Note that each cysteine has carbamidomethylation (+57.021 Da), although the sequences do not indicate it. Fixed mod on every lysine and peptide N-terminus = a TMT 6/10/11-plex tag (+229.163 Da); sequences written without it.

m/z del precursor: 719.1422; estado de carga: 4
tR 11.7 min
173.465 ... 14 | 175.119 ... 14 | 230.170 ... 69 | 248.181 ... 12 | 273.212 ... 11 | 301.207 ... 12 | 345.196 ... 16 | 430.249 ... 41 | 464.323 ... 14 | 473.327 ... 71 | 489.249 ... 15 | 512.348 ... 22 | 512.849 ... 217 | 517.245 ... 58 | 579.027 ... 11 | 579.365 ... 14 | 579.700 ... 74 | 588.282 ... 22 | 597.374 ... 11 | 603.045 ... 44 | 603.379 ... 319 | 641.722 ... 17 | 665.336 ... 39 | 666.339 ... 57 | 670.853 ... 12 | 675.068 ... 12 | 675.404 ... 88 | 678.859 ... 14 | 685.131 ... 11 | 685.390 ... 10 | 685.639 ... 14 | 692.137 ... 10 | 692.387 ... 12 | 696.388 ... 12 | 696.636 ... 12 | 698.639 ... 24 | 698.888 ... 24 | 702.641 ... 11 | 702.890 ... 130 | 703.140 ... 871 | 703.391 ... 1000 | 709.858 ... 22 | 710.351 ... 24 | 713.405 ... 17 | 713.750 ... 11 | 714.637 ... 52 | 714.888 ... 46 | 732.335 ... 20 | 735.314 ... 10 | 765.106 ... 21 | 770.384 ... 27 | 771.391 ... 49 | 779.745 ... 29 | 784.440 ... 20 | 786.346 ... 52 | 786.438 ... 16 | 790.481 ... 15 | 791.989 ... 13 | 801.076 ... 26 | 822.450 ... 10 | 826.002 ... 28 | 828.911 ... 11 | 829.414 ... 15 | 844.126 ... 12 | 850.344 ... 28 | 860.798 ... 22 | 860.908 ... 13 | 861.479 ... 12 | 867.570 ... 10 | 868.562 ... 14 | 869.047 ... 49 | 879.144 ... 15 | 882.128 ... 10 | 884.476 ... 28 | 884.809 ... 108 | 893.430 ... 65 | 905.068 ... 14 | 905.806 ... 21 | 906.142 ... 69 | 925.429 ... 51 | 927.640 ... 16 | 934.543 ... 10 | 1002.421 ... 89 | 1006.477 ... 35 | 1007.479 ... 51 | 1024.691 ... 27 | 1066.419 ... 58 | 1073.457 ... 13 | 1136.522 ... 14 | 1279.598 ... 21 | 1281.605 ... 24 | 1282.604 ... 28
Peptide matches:
#1 DGDAM[Oxidation]DTDAPKEEPPKPK, strong
Modifications: oxidation on M5
Share of listed intensity explained: 70%
Protein's organism: Chaetomium thermophilum
Ion assignments:
| m/z | ion |
|---|---|
| 473.327 | y2 |
| 927.640 | y4 |
| 464.323 | y4++ |
| 1024.691 | y5 |
| 512.849 | y5++ |
| 869.047 | y9++ |
| 579.700 | y9+++ |
| 603.379 | y10+++ |
| 641.722 | y11+++ |
| 675.404 | y12+++ |
| 713.750 | y13+++ |
| 786.438 | y15+++ |
| 345.196 | b1 |
| 517.245 | b3 |
| 588.282 | b4 |
| 735.314 | b5 |
| 850.344 | b6 |
| 1066.419 | b8 |
| 860.908 | b12++ |
| 925.429 | b13++ |
| 801.076 | b16+++ |
| 786.346 | b6-CH4SO |
| 1002.421 | b8-CH4SO |
| 1073.457 | b9-CH4SO |
| 489.249 | a3 |
| 703.140 | parent-CH4SO++++ |
| 714.637 | parent-H2O++++ |
| 714.888 | parent-NH3++++ |
| 713.405 | PKEE internal |
| 230.170 | cleaved tag |
| 703.391 | parent-CH4SO++++ iso1 |

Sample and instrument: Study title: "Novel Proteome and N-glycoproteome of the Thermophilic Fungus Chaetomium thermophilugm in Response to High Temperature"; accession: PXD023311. This one is from Thermochaetoides thermophila. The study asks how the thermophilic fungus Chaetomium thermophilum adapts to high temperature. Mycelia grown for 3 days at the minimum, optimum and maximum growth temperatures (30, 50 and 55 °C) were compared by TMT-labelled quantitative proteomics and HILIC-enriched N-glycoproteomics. Experimental condition: strain: CGMCC 3.17990; material: mycelium; medium: CCM medium; time: 3 days growth; temperature: 30, 50 and 55 °C mixed in one TMT set; fraction: 4. Protein cleavage by trypsin. Peptides were fragmented with HCD and the spectra were recorded on Q Exactive Plus.